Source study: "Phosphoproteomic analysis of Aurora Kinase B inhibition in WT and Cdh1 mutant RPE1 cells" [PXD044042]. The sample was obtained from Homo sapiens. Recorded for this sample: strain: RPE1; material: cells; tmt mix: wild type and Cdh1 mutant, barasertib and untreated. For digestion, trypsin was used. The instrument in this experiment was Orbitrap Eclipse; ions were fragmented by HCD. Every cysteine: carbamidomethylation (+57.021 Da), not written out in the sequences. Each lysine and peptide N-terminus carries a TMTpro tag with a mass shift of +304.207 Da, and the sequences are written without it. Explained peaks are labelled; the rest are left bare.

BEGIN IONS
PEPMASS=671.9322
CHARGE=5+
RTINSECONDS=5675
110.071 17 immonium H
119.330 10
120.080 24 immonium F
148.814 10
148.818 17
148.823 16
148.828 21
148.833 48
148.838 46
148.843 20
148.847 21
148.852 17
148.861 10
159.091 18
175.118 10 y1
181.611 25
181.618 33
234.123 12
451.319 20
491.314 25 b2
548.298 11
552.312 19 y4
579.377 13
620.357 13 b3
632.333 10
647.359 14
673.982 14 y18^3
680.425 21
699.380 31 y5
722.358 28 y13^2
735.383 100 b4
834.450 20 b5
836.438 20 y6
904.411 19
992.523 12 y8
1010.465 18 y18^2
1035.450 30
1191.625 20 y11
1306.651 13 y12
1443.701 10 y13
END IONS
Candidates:
  SVEDVQNFLSDCTIHDGAAGVHFIYTR | 99%
Formula: C141[13C]7H224N38[15N]2O47S | Calculated monoisotopic mass: 3354.6264 Da | Mass error: -0.5 ppm | Share of listed intensity explained: 46% | Bond coverage: 13 of 26 | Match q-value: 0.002 | Taxon: Homo sapiens | Cleavage: one end was not made by the enzyme | Order not fixed by the main ion series: S1-V2, Q6-L9, S10-I14, G17-A19, G20-V21, I24-T26